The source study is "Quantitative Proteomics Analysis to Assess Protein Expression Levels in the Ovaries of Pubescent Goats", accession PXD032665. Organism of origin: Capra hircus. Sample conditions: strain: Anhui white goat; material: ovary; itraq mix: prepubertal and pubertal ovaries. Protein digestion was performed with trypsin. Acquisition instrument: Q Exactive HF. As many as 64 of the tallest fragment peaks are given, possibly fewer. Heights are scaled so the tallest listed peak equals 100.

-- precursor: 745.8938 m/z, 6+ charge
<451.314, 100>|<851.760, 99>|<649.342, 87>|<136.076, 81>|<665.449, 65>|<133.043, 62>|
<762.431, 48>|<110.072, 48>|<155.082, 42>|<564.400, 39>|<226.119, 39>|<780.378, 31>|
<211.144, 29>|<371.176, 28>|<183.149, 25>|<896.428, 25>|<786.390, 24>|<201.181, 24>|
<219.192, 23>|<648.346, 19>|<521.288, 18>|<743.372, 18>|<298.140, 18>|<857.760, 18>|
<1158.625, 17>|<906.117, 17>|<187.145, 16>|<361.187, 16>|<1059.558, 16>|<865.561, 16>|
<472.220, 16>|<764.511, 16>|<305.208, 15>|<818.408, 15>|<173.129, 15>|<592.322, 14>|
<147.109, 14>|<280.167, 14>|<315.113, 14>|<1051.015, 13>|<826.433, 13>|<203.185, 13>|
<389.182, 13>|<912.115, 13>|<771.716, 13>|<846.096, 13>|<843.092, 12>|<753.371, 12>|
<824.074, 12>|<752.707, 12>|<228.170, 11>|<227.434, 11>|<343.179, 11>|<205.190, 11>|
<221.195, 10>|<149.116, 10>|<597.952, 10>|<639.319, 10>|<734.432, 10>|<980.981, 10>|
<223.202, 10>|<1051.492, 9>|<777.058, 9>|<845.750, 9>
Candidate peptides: {"(+304.21)-SEAGLPAEVHIQDHGDGTHTITYIPLC(+57.02)PGAYTVTIK(+304.21)": 0.99}
Intensity explained: 65% | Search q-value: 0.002 | Precursor neutral mass: 4469.319 Da
Matched peaks: 110.07 -> immonium H | 133.04 -> immonium C(cam) | 136.08 -> immonium Y | 155.08 -> internal PG | 183.15 -> internal LP-CO | 211.14 -> internal LP | 226.12 -> internal PGA | 298.14 -> internal PAE | 315.11 -> internal C(+57.02)PG | 371.18 -> internal PLC(+57.02) | 389.18 -> internal PGAY | 451.31 -> y1 | 521.29 -> b2 | 564.40 -> y2 | 592.32 -> b3 | 648.35 -> b10^2 | 649.34 -> b4 | 665.45 -> y3 | 734.43 -> a5 | 752.71 -> b19^3 | 762.43 -> b5 | 764.51 -> y4 | 786.39 -> b20^3 | 824.07 -> b21^3 | 826.43 -> b13^2 | 857.76 -> b22^3 | 865.56 -> y5 | 912.12 -> b23^3 | 980.98 -> b16^2 | 1051.02 -> b18-H2O^2 | 1051.49 -> b18-NH3^2 | 1059.56 -> b8 | 1158.63 -> b9